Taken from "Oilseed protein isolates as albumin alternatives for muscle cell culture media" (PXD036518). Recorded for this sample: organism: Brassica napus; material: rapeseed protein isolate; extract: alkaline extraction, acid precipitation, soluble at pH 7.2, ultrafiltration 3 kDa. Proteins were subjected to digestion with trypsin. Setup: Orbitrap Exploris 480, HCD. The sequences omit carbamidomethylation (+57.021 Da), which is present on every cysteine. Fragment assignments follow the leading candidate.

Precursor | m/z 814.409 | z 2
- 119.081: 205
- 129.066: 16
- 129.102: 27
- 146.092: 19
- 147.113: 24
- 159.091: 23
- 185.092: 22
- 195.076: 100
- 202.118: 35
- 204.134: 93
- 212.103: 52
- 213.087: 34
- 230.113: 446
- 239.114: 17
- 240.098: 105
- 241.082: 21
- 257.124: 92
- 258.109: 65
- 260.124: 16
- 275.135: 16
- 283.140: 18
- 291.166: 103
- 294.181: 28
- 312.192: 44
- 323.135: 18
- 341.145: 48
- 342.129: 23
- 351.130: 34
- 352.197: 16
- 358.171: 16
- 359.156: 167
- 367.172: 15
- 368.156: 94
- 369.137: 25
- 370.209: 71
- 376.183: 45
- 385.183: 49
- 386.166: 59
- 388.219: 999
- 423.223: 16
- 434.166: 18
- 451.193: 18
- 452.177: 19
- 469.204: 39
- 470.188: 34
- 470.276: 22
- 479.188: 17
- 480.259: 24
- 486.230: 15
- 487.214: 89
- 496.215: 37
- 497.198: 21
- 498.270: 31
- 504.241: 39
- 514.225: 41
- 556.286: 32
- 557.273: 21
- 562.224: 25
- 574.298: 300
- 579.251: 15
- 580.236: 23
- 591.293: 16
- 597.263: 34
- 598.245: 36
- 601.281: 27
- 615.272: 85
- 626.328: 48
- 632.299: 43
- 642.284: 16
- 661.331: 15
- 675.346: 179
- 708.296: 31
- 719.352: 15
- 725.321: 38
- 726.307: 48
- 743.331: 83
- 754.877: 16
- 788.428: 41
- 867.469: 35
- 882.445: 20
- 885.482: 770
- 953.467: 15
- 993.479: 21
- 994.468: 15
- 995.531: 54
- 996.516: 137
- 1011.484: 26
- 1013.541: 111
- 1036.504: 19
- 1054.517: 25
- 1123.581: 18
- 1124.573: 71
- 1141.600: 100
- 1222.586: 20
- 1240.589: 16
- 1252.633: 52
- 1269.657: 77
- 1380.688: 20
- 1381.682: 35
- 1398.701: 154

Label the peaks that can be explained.
147.113 [y1 +K]; 204.134 [y2 +G]; 291.166 [y3 +S]; 388.219 [y4 +P]; 574.298 [y5 +W]; 675.346 [y6 +T]; 788.428 [y7 +L]; 885.482 [y8 +P]; 1013.541 [y9 +Q]; 1141.600 [y10 +Q]; 1269.657 [y11 +Q]; 1398.701 [y12 +E]; 230.113 [b2 +TQ]; 359.156 [b3 +E]; 487.214 [b4 +Q]; 615.272 [b5 +Q]; 743.331 [b6 +Q]; 953.467 [b8 +PL]; 1054.517 [b9 +T]; 1240.589 [b10 +W]; 129.102 [y1-H2O]; 370.209 [y4-H2O]; 556.286 [y5-H2O]; 557.273 [y5-NH3]; 867.469 [y8-H2O]; 995.531 [y9-H2O]; 996.516 [y9-NH3]; 498.270 [y9-H2O++]; 1123.581 [y10-H2O]; 1124.573 [y10-NH3]; 1252.633 [y11-NH3]; 626.328 [y11-H2O++]; 1380.688 [y12-H2O]; 1381.682 [y12-NH3]; 754.877 [y13-H2O++]; 212.103 [b2-H2O]; 213.087 [b2-NH3]; 341.145 [b3-H2O]; 342.129 [b3-NH3]; 469.204 [b4-H2O]; 470.188 [b4-NH3]; 597.263 [b5-H2O]; 598.245 [b5-NH3]; 725.321 [b6-H2O]; 726.307 [b6-NH3]; 1036.504 [b9-H2O]; 1222.586 [b10-H2O]; 202.118 [a2]; 185.092 [int(PS)]; 240.098 [int(QE-H2O)]; 257.124 [int(QQ)]; 258.109 [int(QE)]; 294.181 [int(PLT-H2O)]; 312.192 [int(PLT)]; 368.156 [int(QEQ-H2O)]; 385.183 [int(QQQ)]; 386.166 [int(QEQ)]; 514.225 [int(QEQQ)]; 159.091 [imm. W]

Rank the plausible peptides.
TQEQQQPLTWPSGK
How sure: 0.99